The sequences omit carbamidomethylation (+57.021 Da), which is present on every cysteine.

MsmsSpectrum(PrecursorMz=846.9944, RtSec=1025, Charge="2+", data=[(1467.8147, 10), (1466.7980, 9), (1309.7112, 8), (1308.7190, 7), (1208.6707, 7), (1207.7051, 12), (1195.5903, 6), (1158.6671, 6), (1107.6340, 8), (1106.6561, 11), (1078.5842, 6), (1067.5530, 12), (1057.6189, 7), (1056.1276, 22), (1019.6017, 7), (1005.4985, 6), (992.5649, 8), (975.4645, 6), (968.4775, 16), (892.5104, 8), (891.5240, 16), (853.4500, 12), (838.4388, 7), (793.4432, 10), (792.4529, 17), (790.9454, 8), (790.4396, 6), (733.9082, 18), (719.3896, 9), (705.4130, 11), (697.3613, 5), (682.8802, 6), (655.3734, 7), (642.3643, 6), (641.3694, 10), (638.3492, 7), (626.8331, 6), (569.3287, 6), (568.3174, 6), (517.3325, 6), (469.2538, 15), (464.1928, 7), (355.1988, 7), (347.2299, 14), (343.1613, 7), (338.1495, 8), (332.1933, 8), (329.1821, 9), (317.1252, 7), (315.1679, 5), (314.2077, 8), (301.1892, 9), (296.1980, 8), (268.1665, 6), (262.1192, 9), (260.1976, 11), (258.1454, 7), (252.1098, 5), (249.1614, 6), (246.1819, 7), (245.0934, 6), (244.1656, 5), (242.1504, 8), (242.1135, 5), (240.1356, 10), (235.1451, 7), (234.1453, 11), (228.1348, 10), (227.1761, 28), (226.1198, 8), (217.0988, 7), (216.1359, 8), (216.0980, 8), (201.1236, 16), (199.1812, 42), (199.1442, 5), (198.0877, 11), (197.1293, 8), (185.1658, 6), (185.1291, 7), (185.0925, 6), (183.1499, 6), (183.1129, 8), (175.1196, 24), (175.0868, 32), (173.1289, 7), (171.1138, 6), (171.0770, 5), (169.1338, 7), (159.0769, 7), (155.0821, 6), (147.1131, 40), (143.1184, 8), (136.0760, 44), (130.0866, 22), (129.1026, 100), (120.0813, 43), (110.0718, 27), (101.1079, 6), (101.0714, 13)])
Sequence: ILSATTSKVSSTGLSLK [99%]
PTMs: none
Elemental formula: C73H133N19O26
Calculated monoisotopic mass: 1691.9669 Da
Precursor error: +4.3 ppm
Protein's organism: Homo sapiens
Ions assigned: {"147.1131": "y1+", "260.1976": "y2+", "347.2299": "y3+", "517.3325": "y5+", "705.4130": "y7+", "792.4529": "y8+", "891.5240": "y9+", "1019.6017": "y10+", "1106.6561": "y11+", "1207.7051": "y12+", "1308.7190": "y13+", "1466.7980": "y15+", "733.9082": "y15++", "790.4396": "y16++", "227.1761": "b2+", "314.2077": "b3+", "129.1026": "y1-H2O+", "130.0866": "y1-NH3+", "296.1980": "b3-H2O+", "569.3287": "b6-H2O+", "199.1812": "a2+", "240.1356": "int GLS-H2O", "258.1454": "int GLS", "101.1079": "K immonium", "790.9454": "y16++ isotope", "1309.7112": "y13+ isotope"}

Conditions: In terms of species, the sample is from Homo sapiens. Post-mortem brain tissue from a person with dementia was separated by ultracentrifugation into soluble and aggregated (amyloidal plaque) protein fractions to profile their proteomes and protein deamidation. Tryptic peptides of each preparation were fractionated by ERLIC and each fraction analysed by LC-MS/MS. The sample: run type: fraction series; material: post-mortem brain tissue; clinical group: dementia; fraction: ERLIC fraction 04. Enzyme: trypsin. The data were collected using HCD fragmentation.